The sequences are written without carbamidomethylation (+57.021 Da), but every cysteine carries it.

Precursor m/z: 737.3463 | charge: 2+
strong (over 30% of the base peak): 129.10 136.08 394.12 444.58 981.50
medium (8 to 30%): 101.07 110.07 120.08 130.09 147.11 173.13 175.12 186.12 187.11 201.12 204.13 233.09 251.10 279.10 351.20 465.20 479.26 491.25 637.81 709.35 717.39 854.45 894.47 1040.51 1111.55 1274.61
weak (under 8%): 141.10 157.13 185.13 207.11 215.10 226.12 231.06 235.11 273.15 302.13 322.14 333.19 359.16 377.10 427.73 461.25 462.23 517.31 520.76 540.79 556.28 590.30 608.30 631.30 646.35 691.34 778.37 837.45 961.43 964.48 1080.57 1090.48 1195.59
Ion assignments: immonium Q = 101.07; immonium F = 120.08; y1-H2O = 129.10; y1-NH3 = 130.09; immonium Y = 136.08; y1 = 147.11; y2-H2O = 186.12; y2-NH3 = 187.11; y2 = 204.13; int(DV) = 215.10; int(DD) = 231.06; a2 = 251.10; int(SGK) = 273.15; b2 = 279.10; int(DVS) = 302.13; y3 = 351.20; int(TEQ) = 359.16; b3 = 394.12; y4-H2O = 461.25; y4-NH3 = 462.23; y4 = 479.26; y9^2+ = 491.25; y10^2+ = 540.79; y5-H2O = 590.30; y5 = 608.30; y6-H2O = 691.34; y6 = 709.35; y7 = 837.45; y8 = 894.47; y9-NH3 = 964.48; y9 = 981.50; y10 = 1080.57; y11 = 1195.59
Likeliest peptide: YDDVSGKTEQFGK
Confidence in the match: almost certain
Modifications: none
Mass error: -0.2 ppm
Species: Homo sapiens
Observed mass: 1472.678 Da
Order taken from the database: Y1-D2

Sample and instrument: In terms of species, the sample is from Homo sapiens. Proteolysis was carried out with trypsin. Spectra were acquired by HCD fragmentation.